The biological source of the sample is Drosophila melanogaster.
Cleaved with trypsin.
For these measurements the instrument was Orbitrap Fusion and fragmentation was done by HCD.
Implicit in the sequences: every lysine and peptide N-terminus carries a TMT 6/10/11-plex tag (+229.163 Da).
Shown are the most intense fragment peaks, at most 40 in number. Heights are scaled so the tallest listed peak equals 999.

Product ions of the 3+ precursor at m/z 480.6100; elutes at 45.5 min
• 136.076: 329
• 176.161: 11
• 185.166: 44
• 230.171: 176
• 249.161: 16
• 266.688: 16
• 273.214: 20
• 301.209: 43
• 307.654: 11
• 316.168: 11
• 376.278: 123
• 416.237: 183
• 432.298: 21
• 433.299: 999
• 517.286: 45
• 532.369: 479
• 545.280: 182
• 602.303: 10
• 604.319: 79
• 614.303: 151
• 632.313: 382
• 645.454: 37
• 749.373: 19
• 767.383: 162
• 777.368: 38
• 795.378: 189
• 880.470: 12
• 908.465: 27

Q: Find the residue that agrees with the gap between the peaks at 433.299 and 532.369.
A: The spacing of 99.070 matches valine (V), whose residue mass is 99.068.

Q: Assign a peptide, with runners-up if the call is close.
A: ADESYIVGK
Confidence in the match: secure

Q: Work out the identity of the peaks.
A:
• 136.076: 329 immonium Y
• 176.161: 11 n/a
• 185.166: 44 n/a
• 230.171: 176 intact tag
• 249.161: 16 n/a
• 266.688: 16 y3++
• 273.214: 20 a1
• 301.209: 43 b1
• 307.654: 11 n/a
• 316.168: 11 n/a
• 376.278: 123 y1
• 416.237: 183 b2
• 432.298: 21 n/a
• 433.299: 999 y2
• 517.286: 45 a3
• 532.369: 479 y3
• 545.280: 182 b3
• 602.303: 10 n/a
• 604.319: 79 a4
• 614.303: 151 b4-H2O
• 632.313: 382 b4
• 645.454: 37 y4
• 749.373: 19 n/a
• 767.383: 162 a5
• 777.368: 38 b5-H2O
• 795.378: 189 b5
• 880.470: 12 a6
• 908.465: 27 b6

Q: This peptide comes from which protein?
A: Pyruvate carboxylase (Pcb, Q0E9E2), residues 82 to 90.

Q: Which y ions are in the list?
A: y1, y2, y3 and y4.